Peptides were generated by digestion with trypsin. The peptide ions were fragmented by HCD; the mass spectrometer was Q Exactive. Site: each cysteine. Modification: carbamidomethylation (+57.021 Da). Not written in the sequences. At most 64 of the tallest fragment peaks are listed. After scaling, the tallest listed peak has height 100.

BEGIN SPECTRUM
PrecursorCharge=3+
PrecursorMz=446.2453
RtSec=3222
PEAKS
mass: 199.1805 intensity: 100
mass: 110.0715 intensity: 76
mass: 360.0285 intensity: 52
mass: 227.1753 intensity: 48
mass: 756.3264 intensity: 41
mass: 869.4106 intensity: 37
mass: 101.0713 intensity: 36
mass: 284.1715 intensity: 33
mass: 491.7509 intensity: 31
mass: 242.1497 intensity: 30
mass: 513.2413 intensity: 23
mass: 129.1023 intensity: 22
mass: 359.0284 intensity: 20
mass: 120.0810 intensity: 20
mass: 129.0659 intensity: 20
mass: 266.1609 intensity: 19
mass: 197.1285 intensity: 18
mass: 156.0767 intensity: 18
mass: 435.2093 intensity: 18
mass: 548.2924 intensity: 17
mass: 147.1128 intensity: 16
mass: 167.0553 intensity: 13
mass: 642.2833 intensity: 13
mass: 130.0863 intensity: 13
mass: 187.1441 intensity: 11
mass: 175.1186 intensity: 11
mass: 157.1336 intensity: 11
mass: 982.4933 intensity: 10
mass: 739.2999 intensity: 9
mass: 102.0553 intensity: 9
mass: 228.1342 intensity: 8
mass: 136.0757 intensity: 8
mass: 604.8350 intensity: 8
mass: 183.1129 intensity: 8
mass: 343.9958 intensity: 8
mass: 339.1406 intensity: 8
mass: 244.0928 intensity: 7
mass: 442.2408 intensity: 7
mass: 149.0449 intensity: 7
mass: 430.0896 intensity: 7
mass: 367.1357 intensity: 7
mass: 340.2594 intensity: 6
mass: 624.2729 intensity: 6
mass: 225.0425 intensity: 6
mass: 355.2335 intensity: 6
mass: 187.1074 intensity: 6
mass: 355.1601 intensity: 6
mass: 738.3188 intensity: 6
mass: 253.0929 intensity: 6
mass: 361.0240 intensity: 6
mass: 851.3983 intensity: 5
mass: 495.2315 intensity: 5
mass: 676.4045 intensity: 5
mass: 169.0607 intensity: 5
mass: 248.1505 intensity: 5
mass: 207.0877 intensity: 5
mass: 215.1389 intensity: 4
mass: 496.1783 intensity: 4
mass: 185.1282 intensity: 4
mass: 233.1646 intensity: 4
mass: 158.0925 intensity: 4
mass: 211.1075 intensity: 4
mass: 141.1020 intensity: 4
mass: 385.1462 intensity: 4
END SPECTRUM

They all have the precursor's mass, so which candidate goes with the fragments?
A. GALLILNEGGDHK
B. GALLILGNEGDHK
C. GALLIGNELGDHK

Candidate A.

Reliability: 0.99
Peak labels: int. LL-CO (199.1805), imm. H (110.0715), int. LL (227.1753), y7 (756.3264), y8 (869.4106), a2 (101.0713), y2 (284.1715), y9^2 (491.7509), b3 (242.1497), y5 (513.2413), y1-H2O (129.1023), b2 (129.0659), y2-H2O (266.1609), y8^2 (435.2093), y10^2 (548.2924), y1 (147.1128), y6 (642.2833), y1-NH3 (130.0863), int. AL-CO (157.1336), y9 (982.4933), y7-NH3 (739.2999), imm. E (102.0553), int. LN (228.1342), y11^2 (604.8350), int. NE (244.0928), int. GGDH (367.1357), int. LLI (340.2594), y6-H2O (624.2729), b4 (355.2335), y7-H2O (738.3188), int. DH (253.0929), y8-H2O (851.3983), y5-H2O (495.2315), int. AL (185.1282)